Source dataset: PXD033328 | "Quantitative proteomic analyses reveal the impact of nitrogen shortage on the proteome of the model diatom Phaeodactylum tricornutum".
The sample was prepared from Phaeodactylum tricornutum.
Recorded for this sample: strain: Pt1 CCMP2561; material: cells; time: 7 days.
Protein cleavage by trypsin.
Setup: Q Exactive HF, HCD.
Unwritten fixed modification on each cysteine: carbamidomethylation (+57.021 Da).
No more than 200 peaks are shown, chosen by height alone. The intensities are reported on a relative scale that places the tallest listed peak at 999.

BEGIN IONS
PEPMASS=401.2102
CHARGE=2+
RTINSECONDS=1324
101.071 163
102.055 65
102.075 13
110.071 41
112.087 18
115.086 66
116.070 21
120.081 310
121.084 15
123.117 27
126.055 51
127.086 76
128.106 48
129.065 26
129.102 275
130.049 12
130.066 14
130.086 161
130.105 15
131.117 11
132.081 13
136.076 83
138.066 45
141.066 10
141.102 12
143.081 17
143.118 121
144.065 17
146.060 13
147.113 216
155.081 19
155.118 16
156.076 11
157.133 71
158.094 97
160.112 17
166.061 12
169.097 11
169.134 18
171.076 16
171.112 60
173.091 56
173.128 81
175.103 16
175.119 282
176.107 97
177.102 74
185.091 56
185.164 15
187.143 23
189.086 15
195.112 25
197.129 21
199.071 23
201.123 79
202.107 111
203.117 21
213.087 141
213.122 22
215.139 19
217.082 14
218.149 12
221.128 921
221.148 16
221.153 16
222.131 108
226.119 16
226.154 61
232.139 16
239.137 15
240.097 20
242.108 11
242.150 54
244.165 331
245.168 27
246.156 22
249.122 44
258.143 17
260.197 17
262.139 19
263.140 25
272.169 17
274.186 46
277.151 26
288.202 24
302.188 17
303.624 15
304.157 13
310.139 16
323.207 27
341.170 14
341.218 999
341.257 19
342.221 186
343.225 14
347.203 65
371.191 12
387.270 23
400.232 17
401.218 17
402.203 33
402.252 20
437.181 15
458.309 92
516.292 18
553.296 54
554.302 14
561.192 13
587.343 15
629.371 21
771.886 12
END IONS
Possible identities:
1) TFPDPPK (0.85)
2) anything else (0.15)
Precursor error: -1.3 ppm
Bonds covered: 4 of 6
Protein match: SAP domain-containing protein (PHATRDRAFT_43037, B7FQE7)
Stretches of unproven order: T1-F2, P3-D4
Peak assignments: 120.081 is imm(F), 121.084 is imm(F) M+1, 129.102 is y1-H2O, 130.086 is y1-NH3, 147.113 is y1, 185.091 is internal PD-CO, 195.112 is internal PP, 213.087 is internal PD, 221.128 is a2, 222.131 is a2 M+1, 226.154 is y2-H2O, 244.165 is y2, 245.168 is y2 M+1, 249.122 is b2, 277.151 is y5²⁺, 310.139 is internal PDP, 323.207 is y3-H2O, 341.218 is y3, 342.221 is y3 M+1, 343.225 is y3 M+2, 553.296 is y5, 554.302 is y5 M+1